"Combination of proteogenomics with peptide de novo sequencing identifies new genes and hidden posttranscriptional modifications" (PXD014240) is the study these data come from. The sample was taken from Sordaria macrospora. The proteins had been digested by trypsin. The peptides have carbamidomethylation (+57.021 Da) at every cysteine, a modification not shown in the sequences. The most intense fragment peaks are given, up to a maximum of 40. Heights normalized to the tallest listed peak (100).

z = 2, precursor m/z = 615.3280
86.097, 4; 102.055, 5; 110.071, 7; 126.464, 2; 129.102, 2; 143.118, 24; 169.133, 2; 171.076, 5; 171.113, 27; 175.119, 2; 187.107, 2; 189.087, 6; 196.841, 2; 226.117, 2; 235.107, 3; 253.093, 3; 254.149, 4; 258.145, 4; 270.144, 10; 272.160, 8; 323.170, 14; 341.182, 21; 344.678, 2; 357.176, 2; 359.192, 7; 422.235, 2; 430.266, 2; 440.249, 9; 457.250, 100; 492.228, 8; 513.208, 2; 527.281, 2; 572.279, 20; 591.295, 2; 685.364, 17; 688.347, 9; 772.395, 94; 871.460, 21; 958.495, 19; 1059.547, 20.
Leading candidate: AVTSVSLDPAGGR
Posterior probability: 0.99
Theoretical neutral mass: 1228.6412 Da
Precursor error: +0.2 ppm
Cleavages seen: 8 of 12
Protein match: RRB1 protein (SMACR_05324, A0A8S8ZY09)
Taxon: Sordaria macrospora
Order not fixed by the main ion series: A1-V2, P9-G12
Peak assignments: 175.119 [y1+]; 457.250 [y5+]; 572.279 [y6+]; 685.364 [y7+]; 772.395 [y8+]; 871.460 [y9+]; 958.495 [y10+]; 1059.547 [y11+]; 171.113 [b2+]; 272.160 [b3+]; 359.192 [b4+]; 254.149 [b3-H2O+]; 341.182 [b4-H2O+]; 440.249 [b5-H2O+]; 527.281 [b6-H2O+]; 143.118 [a2+]; 171.076 [internal TS-H2O]; 187.107 [internal SV]; 189.087 [internal TS]; 226.117 [internal PAG]; 86.097 [L/I immonium]